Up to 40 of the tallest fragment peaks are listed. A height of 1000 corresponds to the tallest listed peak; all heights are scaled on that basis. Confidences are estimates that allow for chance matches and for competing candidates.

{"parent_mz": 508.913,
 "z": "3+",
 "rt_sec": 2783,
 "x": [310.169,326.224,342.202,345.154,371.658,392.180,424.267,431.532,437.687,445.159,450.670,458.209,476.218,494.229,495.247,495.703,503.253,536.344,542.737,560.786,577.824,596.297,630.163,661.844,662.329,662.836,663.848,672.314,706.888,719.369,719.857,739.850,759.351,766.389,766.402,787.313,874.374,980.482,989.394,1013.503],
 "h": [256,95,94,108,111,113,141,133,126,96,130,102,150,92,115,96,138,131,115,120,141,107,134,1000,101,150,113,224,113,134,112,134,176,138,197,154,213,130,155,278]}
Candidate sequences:
1. SDWRDVDDLIYK, 0.90
Matched intensity: 40%
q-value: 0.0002
Protein: Uncharacterized protein (NEF87_004486, A0ABY6HXW5)
Position in protein: 3058-3069
Precursor neutral mass: 1523.717 Da
Explained peaks:
* 342.202 = internal DLI
* 371.658 = b6-NH3²⁺
* 437.687 = b7²⁺
* 445.159 = internal DVDD
* 536.344 = y4
* 542.737 = b9-H2O²⁺
* 661.844 = y10²⁺
* 759.351 = b6
* 766.402 = y6
* 874.374 = b7
* 980.482 = y8
* 989.394 = b8

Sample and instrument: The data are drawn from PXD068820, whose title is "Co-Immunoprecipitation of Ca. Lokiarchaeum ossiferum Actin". The material is from Candidatus Lokiarchaeum ossiferum. Experimental condition: material: formaldehyde-crosslinked cell lysate; treatment: anti-Lokiactin antibody pull-down; extract: immunoprecipitation, on-bead digest. Cleavage enzyme: trypsin. The data come from timsTOF HT.